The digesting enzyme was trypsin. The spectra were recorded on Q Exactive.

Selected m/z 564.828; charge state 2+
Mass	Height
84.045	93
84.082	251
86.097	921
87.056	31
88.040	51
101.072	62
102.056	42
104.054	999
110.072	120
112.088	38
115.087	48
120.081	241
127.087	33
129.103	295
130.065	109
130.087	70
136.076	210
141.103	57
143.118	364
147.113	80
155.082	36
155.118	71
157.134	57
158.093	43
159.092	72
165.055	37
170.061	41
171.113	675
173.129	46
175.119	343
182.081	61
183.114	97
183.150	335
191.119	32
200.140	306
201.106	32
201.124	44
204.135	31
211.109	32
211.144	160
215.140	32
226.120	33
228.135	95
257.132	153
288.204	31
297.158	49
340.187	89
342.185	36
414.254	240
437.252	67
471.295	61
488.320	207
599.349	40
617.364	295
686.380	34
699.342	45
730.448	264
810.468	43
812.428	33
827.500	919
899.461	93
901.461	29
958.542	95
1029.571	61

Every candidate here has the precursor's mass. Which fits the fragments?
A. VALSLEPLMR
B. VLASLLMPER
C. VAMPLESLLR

The answer is VAMPLESLLR, option C. For the b and y ions, the match counts are 4 for A, 2 for B and 10 for C.

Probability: 99%
Marked peaks:
mz,ion
84.05,Imm-E-18
86.10,Imm-L/I
102.06,Imm-E
104.05,Imm-M
112.09,Imm-R-17
143.12,a2
158.09,y1-17
171.11,b2
173.13,internal SL-28
175.12,y1
183.11,internal SL-18
183.15,internal PL-28
201.12,internal SL
211.14,internal PL
288.20,y2
340.19,internal PLE
342.19,internal MPL
414.25,y7^2+
471.30,y4-17
488.32,y4
599.35,y5-18
617.36,y5
730.45,y6
810.47,y7-17
827.50,y7
958.54,y8
1029.57,y9